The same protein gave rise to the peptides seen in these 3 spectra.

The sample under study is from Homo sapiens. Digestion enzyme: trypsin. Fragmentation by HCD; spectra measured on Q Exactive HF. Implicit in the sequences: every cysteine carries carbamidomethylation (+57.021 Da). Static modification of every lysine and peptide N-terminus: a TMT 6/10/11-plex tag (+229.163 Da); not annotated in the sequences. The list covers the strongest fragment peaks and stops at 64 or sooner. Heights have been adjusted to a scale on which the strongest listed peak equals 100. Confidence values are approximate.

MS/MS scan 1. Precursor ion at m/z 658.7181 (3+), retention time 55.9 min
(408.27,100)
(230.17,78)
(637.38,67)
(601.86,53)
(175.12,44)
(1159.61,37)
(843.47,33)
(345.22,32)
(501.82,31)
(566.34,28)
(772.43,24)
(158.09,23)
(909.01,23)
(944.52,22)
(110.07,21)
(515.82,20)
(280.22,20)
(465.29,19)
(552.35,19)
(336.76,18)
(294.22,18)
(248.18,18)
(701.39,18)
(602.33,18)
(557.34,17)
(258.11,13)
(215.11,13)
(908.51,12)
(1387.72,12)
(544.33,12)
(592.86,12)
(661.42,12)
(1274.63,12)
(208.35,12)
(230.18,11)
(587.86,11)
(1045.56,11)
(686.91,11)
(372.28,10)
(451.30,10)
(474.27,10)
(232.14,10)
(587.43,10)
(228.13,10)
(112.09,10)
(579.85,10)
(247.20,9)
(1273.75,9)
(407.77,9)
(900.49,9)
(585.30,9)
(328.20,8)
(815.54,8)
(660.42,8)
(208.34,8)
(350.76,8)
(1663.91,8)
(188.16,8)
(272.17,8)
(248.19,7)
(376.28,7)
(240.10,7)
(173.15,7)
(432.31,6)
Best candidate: KLDNTTAAVQELGR (confidence 0.99)
Annotation: 408.27 = b3^2; 230.17 = tag ion; 637.38 = b8^2; 601.86 = b7^2; 175.12 = y1; 1159.61 = y11; 843.47 = y8; 345.22 = y3; 566.34 = b6^2; 772.43 = y7; 158.09 = y1-NH3; 944.52 = y9; 515.82 = b5^2; 465.29 = b4^2; 294.22 = b1^2; 701.39 = y6; 602.33 = y5; 557.34 = b6-H2O^2; 258.11 = int(QE); 215.11 = y2-NH3; 1387.72 = y13; 592.86 = b7-H2O^2; 1274.63 = y12; 1045.56 = y10; 686.91 = b9^2; 474.27 = y4; 232.14 = y2; 587.43 = b1; 228.13 = int(VQ); 112.09 = immonium R-NH3; 1273.75 = b8; 585.30 = y5-NH3; 328.20 = y3-NH3; 815.54 = b3; 350.76 = b2^2; 240.10 = int(QE-H2O)

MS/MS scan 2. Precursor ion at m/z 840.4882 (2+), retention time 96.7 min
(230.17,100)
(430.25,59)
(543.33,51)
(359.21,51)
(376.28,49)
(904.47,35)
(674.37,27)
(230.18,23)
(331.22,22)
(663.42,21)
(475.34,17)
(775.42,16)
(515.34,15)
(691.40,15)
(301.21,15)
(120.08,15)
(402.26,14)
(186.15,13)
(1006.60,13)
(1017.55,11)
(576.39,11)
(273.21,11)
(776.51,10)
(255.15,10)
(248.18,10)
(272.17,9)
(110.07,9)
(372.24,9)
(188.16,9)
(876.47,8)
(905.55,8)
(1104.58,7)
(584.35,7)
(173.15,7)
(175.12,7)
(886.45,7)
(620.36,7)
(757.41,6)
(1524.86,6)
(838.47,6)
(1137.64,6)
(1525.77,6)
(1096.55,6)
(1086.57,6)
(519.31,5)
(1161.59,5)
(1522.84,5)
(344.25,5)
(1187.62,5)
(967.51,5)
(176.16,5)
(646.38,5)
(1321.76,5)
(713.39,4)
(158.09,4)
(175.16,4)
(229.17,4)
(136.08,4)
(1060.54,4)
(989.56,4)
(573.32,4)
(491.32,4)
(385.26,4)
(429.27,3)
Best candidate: EALMTELSTVK (confidence 0.99)
Annotation: 230.17 = tag ion; 430.25 = b2; 543.33 = b3; 359.21 = b1; 376.28 = y1; 904.47 = b6; 674.37 = b4; 331.22 = a1; 663.42 = y4; 475.34 = y2; 775.42 = b5; 515.34 = a3; 402.26 = a2; 1006.60 = y7; 1017.55 = b7; 576.39 = y3; 776.51 = y5; 876.47 = a6; 905.55 = y6; 1104.58 = b8; 886.45 = b6-H2O; 757.41 = b5-H2O; 1137.64 = y8; 1086.57 = b8-H2O; 1187.62 = b9-H2O; 646.38 = a4; 1321.76 = y10; 989.56 = a7
Probable second peptide in the scan: AAFTAFEEAQLPR/2 at m/z 840.45, with 175.12 = y1; 272.17 = y2; 372.24 = b2; 385.26 = y3; 519.31 = b3; 584.35 = y5; 620.36 = b4; 691.40 = b5; 713.39 = y6; 838.47 = b6; 967.51 = b7; 1060.54 = y9; 1096.55 = b8; 1161.59 = y10

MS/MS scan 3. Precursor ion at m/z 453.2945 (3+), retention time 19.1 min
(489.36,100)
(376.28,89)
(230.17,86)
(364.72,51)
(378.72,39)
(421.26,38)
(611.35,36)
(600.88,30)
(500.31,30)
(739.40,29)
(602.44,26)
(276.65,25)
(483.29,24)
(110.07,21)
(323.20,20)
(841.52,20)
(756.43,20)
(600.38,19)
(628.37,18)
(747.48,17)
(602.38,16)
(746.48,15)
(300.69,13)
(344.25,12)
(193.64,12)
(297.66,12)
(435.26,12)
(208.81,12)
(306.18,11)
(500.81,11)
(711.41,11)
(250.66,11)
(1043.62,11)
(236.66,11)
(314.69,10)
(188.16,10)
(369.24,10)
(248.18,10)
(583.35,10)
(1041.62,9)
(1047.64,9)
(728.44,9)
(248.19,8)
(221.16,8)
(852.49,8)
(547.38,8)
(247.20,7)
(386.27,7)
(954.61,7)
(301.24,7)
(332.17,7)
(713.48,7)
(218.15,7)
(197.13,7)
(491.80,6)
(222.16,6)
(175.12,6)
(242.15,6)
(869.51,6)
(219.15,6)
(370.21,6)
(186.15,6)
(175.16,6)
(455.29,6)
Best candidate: RNQQILK (confidence 0.99)
Annotation: 489.36 = y2; 376.28 = y1; 230.17 = tag ion; 378.72 = b4^2; 611.35 = b3-NH3; 500.31 = b2; 739.40 = b4-NH3; 602.44 = y3; 483.29 = b2-NH3; 841.52 = a5; 756.43 = b4; 600.38 = a3; 628.37 = b3; 193.64 = b1^2; 435.26 = b5^2; 306.18 = b3-NH3^2; 250.66 = b2^2; 314.69 = b3^2; 728.44 = a4; 852.49 = b5-NH3; 386.27 = b1; 713.48 = y4-NH3; 491.80 = b6^2; 242.15 = b2-NH3^2; 869.51 = b5; 370.21 = b4-NH3^2

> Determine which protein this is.
Early endosome antigen 1 (EEA1, Q15075).

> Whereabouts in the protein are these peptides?
EALMTELSTVK (849-859), RNQQILK (1191-1197), KLDNTTAAVQELGR (1319-1332).

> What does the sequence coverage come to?
Sequence coverage is 2% (32 of 1411 residues).